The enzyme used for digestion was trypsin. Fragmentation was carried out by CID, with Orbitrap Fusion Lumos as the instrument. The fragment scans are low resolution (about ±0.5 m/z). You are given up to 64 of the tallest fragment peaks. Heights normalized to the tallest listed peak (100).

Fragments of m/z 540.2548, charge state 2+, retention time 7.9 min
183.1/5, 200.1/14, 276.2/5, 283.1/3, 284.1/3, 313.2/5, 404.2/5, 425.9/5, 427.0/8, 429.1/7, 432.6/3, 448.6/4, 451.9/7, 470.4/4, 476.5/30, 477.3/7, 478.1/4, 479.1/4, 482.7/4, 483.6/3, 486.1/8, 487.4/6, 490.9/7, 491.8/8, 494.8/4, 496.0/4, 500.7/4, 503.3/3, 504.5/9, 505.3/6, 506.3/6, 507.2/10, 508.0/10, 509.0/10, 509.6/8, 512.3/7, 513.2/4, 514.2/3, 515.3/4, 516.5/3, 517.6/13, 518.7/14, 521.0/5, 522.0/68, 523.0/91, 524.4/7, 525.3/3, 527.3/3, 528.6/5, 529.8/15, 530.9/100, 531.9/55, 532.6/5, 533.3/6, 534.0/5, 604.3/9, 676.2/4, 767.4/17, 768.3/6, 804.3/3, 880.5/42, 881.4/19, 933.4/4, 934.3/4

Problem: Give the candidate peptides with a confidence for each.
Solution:
#1 AQLM[+31.9898]AEQEK	very likely, 90%

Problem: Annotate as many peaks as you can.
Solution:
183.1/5 [b2-NH3], 200.1/14 [b2], 276.2/5 [y2], 283.1/3 [unassigned], 284.1/3 [unassigned], 313.2/5 [b3], 404.2/5 [y3], 425.9/5 [unassigned], 427.0/8 [unassigned], 429.1/7 [unassigned], 432.6/3 [unassigned], 448.6/4 [unassigned], 451.9/7 [unassigned], 470.4/4 [unassigned], 476.5/30 [unassigned], 477.3/7 [unassigned], 478.1/4 [unassigned], 479.1/4 [unassigned], 482.7/4 [unassigned], 483.6/3 [unassigned], 486.1/8 [unassigned], 487.4/6 [unassigned], 490.9/7 [unassigned], 491.8/8 [unassigned], 494.8/4 [unassigned], 496.0/4 [unassigned], 500.7/4 [unassigned], 503.3/3 [unassigned], 504.5/9 [unassigned], 505.3/6 [unassigned], 506.3/6 [unassigned], 507.2/10 [unassigned], 508.0/10 [unassigned], 509.0/10 [unassigned], 509.6/8 [unassigned], 512.3/7 [unassigned], 513.2/4 [unassigned], 514.2/3 [unassigned], 515.3/4 [y4-H2O], 516.5/3 [unassigned], 517.6/13 [unassigned], 518.7/14 [unassigned], 521.0/5 [unassigned], 522.0/68 [unassigned], 523.0/91 [unassigned], 524.4/7 [unassigned], 525.3/3 [unassigned], 527.3/3 [unassigned], 528.6/5 [unassigned], 529.8/15 [unassigned], 530.9/100 [prec-H2O 2+], 531.9/55 [unassigned], 532.6/5 [unassigned], 533.3/6 [y4], 534.0/5 [unassigned], 604.3/9 [y5], 676.2/4 [b6], 767.4/17 [y6], 768.3/6 [y6 isotope], 804.3/3 [b7], 880.5/42 [y7], 881.4/19 [y7 isotope], 933.4/4 [b8], 934.3/4 [unassigned]

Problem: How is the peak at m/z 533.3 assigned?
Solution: The ion at m/z 533.3 is y4, corresponding to the last 4 residues (EQEK), charge 1+.

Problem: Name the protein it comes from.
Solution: Guanylate-binding protein 2 (GBP2, P32456, Homo sapiens), residues 538 to 546.

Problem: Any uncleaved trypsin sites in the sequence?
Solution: Zero.

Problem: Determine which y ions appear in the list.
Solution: y2, y3, y4, y5, y6 and y7.